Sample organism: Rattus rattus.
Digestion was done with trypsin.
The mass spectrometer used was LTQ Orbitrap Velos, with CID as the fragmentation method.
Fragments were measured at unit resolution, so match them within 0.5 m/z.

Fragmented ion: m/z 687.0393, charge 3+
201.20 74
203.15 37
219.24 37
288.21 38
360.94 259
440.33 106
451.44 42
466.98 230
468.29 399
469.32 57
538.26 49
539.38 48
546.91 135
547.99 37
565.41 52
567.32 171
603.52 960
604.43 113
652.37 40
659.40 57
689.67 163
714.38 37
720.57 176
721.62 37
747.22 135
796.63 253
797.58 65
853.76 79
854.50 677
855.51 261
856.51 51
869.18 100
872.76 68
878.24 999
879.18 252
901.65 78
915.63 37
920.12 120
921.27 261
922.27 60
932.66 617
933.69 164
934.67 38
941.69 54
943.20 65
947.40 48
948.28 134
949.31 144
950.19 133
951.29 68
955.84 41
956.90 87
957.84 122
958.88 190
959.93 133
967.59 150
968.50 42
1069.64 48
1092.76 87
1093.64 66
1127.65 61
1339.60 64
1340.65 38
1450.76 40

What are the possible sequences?
1. (+304.21)-YVDGDLC(+57.02)PDK(+304.21)IR [0.99]

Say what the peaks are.
288.21	y2 +IR
720.57	y3 +K(+304.21)
360.94	y3^2
932.66	y5 +PD
466.98	y5^2
1092.76	y6 +C(+57.02)
546.91	y6^2
603.52	y7^2 +L
689.67	y9^2 +GD
747.22	y10^2 +D
796.63	y11^2 +V
468.29	b1 +(+304.21)-Y
567.32	b2 +V
854.50	b5 +DGD
967.59	b6 +L
1127.65	b7 +C(+57.02)
1339.60	b9 +PD
943.20	b11^2 +K(+304.21)I
915.63	y5-17
440.33	a1
469.32	b1 13C
721.62	y3 13C
855.51	b5 13C
933.69	y5 13C
968.50	b6 13C
1093.64	y6 13C
1340.65	b9 13C

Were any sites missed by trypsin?
The missed-cleavage count is 1, with no cut after K10.